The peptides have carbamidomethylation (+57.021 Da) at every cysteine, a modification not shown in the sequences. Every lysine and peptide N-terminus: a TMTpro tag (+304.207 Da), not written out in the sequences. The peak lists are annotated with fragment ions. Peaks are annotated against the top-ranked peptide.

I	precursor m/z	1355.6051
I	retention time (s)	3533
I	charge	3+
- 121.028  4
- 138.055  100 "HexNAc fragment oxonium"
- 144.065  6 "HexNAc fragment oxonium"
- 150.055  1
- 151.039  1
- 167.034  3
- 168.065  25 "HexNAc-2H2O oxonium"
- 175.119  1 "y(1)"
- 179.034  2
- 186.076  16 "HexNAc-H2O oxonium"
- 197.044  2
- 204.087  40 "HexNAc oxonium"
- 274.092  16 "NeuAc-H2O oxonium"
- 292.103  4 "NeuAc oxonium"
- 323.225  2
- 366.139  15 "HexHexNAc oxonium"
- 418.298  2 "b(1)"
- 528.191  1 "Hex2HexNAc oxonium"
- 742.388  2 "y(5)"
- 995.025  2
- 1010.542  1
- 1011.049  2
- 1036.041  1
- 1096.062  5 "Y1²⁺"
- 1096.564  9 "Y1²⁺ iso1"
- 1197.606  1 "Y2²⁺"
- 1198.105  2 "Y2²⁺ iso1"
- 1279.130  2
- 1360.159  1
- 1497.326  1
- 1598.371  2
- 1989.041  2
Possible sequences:
#1 LAN(+2075.73)LTQGEDQYYLR isolated at M+1 0.90
Molecular formula: C161[13C]7H268N26[15N]2O86; Monoisotopic mass: 4062.7634 Da

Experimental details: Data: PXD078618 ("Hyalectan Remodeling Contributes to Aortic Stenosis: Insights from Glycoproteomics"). The specimen is from Homo sapiens. Recorded for this sample: material: aortic valve leaflet; extract: guanidine HCl extract, glycopeptide enriched (HILIC-Z); multiplexed groups: control valve, noncalcified and calcified regions of diseased valve, pooled reference. Digestion enzyme: trypsin. Run on Orbitrap Ascend, fragmented with HCD.